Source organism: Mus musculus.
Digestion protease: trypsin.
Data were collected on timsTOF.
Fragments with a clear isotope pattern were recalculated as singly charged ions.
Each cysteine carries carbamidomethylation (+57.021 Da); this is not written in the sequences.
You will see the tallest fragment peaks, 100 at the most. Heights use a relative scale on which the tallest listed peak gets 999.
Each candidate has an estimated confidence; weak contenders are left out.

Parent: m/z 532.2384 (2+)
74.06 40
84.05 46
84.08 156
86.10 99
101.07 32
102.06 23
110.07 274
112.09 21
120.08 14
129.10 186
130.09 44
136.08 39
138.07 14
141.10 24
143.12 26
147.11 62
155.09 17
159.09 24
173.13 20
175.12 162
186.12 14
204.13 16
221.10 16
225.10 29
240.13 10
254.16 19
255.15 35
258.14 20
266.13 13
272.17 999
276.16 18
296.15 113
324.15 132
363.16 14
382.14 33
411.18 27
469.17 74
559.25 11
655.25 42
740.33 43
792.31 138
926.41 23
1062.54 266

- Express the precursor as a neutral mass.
  M = (m/z − 1.00728) × 2 = 1062.462 Da.

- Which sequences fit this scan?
  HWSHEDPR, secure

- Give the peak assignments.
  175.12 [y1], 272.17 [y2], 740.33 [y6], 926.41 [y7], 324.15 [b2], 411.18 [b3], 792.31 [b6], 254.16 [y2-H2O], 255.15 [y2-NH3], 296.15 [a2], 225.10 [SH internal], 382.14 [HED internal], 469.17 [SHED internal], 84.05 [imm(E-H2O)], 102.06 [imm(E)], 110.07 [imm(H)], 112.09 [imm(R-NH3)], 159.09 [imm(W)]

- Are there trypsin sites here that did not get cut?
  No.